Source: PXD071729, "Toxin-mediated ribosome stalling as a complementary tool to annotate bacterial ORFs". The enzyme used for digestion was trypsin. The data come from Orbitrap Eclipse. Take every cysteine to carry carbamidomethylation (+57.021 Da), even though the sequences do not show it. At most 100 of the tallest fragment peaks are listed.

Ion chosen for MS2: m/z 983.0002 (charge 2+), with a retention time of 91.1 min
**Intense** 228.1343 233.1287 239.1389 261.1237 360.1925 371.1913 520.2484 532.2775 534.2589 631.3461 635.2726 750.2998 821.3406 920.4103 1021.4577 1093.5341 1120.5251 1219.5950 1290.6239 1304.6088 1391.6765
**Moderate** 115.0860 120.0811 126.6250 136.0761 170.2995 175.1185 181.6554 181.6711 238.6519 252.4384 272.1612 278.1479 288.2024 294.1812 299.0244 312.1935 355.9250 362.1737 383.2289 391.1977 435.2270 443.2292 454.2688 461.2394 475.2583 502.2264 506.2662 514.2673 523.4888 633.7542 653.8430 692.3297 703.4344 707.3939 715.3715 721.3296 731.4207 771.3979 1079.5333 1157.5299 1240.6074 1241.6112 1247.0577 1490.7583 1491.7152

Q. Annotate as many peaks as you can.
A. y1 +R 175.1185, y6 520.2484, y7 +D 635.2726, y8 +D 750.2998, y9 +A 821.3406, y10 +V 920.4103, y11 +T 1021.4577, y12 +V 1120.5251, y13 +V 1219.5950, y14 +A 1290.6239, y15 +T 1391.6765, y16 +V 1490.7583, b3 +LTP 312.1935, b4 +Y 475.2583, y11-H2O(2+) 502.2264, b3-H2O 294.1812, int. PY-CO 233.1287, int. PY 261.1237, int. VTA 272.1612, int. PYV 360.1925, int. TPY 362.1737, int. YVTA 435.2270, int. TPYV 461.2394, int. PYVTA 532.2775, int. PYVTAV 631.3461, imm. Y 136.0761

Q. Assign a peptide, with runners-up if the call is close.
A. LTPYVTAVVTVADDGGSSGR - 0.99

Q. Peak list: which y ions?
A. y1, y6, y7, y8, y9, y10, y11, y12, y13, y14, y15 and y16.